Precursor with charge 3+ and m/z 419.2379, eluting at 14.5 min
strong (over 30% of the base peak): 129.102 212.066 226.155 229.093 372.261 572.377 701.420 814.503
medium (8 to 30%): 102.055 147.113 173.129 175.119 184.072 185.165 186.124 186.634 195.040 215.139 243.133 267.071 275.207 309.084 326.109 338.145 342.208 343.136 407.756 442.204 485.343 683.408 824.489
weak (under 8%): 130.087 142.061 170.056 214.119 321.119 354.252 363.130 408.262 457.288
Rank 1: NNNVLESLPKK
Reliability: almost certain, 99%
PTMs: none | Error: -1.1 ppm | Share of listed intensity explained: 82% | Cleavages seen: 9 of 10 | From protein: Protein DIA2 (DIA2, Q08496) | Species: Saccharomyces cerevisiae | Precursor neutral mass: 1254.692 Da
Peak assignments: 372.26 y3, 226.16 internal PK, 701.42 y6, 572.38 y5, 814.50 y7, 229.09 b2, 129.10 y1-18, 212.07 b2-17, 186.12 internal NV-28, 342.21 y6-18^2, 407.76 y7^2, 102.06 immonium E, 343.14 b3, 147.11 y1, 683.41 y6-18, 442.20 b4, 215.14 internal LE-28, 243.13 internal LE, 485.34 y4, 186.63 y3^2, 275.21 y2, 326.11 b3-17, 130.09 y1-17, 354.25 y3-18, 214.12 internal NV, 457.29 y8^2

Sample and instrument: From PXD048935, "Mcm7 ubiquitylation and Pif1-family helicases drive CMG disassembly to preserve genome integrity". Organism(s): Saccharomyces cerevisiae. IgG bead immunoprecipitation from S-phase yeast extracts; SDS-PAGE on 4-12% Bis-Tris gels; each lane cut into 40 slices, trypsin digested (GeLC40); LC-MS/MS on Orbitrap Exploris 480; Scaffold analysis. Digested with trypsin. Analysis was carried out on Orbitrap Exploris 480.